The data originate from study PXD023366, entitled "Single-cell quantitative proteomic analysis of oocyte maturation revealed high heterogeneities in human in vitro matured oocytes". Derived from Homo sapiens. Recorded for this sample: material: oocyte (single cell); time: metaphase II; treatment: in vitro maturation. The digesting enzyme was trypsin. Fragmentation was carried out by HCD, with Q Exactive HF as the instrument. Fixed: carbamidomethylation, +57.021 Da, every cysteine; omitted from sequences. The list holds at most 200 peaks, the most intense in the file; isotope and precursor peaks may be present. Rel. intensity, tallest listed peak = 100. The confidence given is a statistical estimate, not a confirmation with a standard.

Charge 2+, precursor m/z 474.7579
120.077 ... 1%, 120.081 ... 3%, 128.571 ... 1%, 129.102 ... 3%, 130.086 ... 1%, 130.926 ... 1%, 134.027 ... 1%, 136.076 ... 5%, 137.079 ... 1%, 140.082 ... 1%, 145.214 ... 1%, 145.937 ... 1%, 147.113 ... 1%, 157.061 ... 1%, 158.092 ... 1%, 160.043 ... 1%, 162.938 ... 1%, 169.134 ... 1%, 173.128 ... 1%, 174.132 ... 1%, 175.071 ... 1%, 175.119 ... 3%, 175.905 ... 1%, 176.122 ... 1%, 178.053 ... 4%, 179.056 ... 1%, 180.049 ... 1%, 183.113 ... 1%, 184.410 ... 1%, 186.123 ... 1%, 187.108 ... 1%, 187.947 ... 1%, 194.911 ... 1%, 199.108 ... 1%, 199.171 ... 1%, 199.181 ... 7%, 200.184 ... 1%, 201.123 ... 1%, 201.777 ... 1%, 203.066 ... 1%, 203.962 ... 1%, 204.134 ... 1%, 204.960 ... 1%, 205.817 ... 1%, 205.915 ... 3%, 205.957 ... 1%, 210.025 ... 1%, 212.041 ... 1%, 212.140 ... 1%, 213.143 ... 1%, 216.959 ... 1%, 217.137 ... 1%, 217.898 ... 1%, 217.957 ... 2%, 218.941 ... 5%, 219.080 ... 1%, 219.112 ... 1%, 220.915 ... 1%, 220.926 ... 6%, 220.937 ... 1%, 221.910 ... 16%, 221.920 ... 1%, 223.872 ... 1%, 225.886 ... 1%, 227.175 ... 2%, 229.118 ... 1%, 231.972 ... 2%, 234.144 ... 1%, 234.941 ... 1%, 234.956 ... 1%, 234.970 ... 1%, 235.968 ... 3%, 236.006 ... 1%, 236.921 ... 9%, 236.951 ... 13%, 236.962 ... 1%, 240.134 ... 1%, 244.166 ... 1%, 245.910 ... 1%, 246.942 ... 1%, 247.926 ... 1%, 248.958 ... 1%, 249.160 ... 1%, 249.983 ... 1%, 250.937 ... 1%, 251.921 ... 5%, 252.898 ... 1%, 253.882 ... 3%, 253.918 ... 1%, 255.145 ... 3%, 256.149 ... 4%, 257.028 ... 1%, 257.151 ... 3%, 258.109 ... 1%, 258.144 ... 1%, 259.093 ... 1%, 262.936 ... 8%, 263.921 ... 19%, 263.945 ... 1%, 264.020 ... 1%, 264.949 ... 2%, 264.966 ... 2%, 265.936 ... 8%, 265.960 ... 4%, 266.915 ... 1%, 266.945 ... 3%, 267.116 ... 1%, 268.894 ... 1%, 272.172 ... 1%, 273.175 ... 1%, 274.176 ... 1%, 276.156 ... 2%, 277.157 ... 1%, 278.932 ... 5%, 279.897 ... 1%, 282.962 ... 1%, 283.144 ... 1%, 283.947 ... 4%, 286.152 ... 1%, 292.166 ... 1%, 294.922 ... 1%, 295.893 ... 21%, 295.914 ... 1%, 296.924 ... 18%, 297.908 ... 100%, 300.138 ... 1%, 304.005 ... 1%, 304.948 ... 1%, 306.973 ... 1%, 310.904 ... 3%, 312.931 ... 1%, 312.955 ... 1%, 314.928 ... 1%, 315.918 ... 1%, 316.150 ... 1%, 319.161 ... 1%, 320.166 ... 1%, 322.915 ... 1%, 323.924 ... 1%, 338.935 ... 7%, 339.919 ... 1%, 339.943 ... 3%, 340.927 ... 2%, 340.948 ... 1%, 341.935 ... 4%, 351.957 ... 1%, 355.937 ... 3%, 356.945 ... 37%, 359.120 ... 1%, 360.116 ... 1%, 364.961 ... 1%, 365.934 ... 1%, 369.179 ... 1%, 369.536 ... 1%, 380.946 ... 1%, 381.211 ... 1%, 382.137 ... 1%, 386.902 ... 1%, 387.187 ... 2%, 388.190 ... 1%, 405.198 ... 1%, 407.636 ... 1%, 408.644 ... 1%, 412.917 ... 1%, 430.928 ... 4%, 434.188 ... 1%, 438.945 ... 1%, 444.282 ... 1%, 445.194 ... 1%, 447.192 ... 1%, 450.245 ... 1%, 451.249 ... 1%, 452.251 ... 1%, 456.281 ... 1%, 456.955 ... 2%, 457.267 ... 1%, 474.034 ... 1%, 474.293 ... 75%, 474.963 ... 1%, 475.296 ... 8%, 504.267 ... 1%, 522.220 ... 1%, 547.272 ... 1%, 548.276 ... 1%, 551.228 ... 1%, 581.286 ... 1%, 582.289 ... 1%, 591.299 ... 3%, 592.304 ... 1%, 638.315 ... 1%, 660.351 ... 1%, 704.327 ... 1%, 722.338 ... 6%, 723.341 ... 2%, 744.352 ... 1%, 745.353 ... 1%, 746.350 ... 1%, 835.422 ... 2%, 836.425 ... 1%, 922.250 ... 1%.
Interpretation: ILMSVEEK (fairly confident)
Mods: none | Theoretical neutral mass: 947.4998 Da | Precursor error: +1.6 ppm | Intensity explained: 7% | Bond coverage: 7 of 7 | Organism: Homo sapiens | Observed mass: 947.501 Da | Residues whose order the peaks leave open: none
Peak identities: 199.181 = a2 | 722.338 = y6 | 129.102 = y1-18 | 591.299 = y5 | 227.175 = b2 | 835.422 = y7 | 276.156 = y2 | 387.187 = y3-18 | 723.341 = y6 isotope | 147.113 = y1 | 258.144 = y2-18 | 405.198 = y3 | 836.425 = y7 isotope | 504.267 = y4 | 200.184 = a2 isotope | 592.304 = y5 isotope | 130.086 = y1-17 | 704.327 = y6-18 | 388.190 = y3-18 isotope | 277.157 = y2 isotope